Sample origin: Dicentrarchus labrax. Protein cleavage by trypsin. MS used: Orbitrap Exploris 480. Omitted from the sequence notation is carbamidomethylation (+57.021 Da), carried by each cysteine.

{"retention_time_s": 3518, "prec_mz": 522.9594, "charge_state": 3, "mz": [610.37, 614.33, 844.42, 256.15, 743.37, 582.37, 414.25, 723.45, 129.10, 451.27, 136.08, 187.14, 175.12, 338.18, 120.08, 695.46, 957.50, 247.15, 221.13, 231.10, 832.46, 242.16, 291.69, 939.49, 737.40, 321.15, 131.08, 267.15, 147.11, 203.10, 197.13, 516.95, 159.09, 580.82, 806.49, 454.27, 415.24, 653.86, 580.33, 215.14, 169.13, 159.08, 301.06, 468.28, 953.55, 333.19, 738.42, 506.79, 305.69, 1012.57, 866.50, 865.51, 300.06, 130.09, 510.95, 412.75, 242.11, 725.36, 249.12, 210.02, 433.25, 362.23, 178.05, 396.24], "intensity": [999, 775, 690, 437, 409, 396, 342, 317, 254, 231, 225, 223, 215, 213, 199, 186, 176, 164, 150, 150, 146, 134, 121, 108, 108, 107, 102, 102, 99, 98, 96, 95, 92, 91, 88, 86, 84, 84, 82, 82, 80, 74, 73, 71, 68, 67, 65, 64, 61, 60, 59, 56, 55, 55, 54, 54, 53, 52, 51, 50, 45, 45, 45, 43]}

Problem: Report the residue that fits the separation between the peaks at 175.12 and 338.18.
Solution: A residue mass of 163.06, that of tyrosine (Y), matches the observed gap of 163.06.

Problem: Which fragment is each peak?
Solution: y1 175.12, y2 338.18, y3 451.27, y4 614.33, y5 743.37, y6 844.42, y7 957.50, b4 414.25, b5(2+) 256.15, b6 610.37, b6(2+) 305.69, b7 723.45, b7(2+) 362.23, b8(2+) 412.75, b9 953.55, y2-NH3 321.15, y3-H2O 433.25, y5-H2O 725.36, y7-H2O 939.49, b4-H2O 396.24, b5-H2O(2+) 247.15, b8-H2O 806.49, a6 582.37, a7 695.46, precursor-H2O(3+) 516.95, internal PV-CO 169.13, internal LT-CO 187.14, internal PV 197.13, internal TE-CO 203.10, internal LT 215.14, internal TE 231.10, imm(Y) 136.08

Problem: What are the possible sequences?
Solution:
#1 GRVTPVLTEYLYR | very high, 99%

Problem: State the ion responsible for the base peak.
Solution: Assignment for m/z 610.37: b6, i.e. the first 6 residues (GRVTPV), charge 1+.

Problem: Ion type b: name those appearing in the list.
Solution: b4, b5, b6, b7, b8 and b9.